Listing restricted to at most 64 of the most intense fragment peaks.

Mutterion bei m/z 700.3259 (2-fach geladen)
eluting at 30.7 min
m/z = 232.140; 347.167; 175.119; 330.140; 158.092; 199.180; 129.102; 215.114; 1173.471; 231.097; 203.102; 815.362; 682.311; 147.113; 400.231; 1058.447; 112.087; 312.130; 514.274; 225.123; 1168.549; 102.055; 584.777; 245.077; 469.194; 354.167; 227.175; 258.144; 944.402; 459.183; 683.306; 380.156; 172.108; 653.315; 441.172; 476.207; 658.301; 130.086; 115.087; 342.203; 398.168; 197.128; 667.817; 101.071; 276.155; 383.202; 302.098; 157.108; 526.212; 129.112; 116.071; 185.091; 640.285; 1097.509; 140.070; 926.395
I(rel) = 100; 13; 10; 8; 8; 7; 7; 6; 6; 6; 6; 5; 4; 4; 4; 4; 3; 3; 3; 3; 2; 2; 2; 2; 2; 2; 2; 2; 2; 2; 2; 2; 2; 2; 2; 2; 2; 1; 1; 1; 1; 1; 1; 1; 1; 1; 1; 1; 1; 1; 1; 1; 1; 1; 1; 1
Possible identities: {"LLDNEDGENPQR": "99%"}
Formula: C56H90N18O24
Mass error: -0.2 ppm
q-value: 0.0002
Order taken from the database: D6-E8, P10-Q11
Fragment assignments: 101.071 immonium Q, 102.055 immonium E, 112.087 immonium R-NH3, 129.112 immonium R, 157.108 y1-H2O, 158.092 y1-NH3, 175.119 y1, 199.180 a2, 227.175 b2, 302.098 EDG internal, 342.203 b3, 383.202 y3-NH3, 398.168 GENP internal, 400.231 y3, 514.274 y4, 682.311 b6-H2O, 683.306 y6-NH3, 815.362 y7, 926.395 y8-H2O, 944.402 y8, 1058.447 y9, 1173.471 y10

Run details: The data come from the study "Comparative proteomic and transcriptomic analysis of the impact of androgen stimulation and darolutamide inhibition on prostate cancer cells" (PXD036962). This one is from Homo sapiens. The sample: strain: VCaP; material: prostate cancer cell line. Digestion enzyme: trypsin. Precursors were fragmented using HCD; instrument: Q Exactive Plus.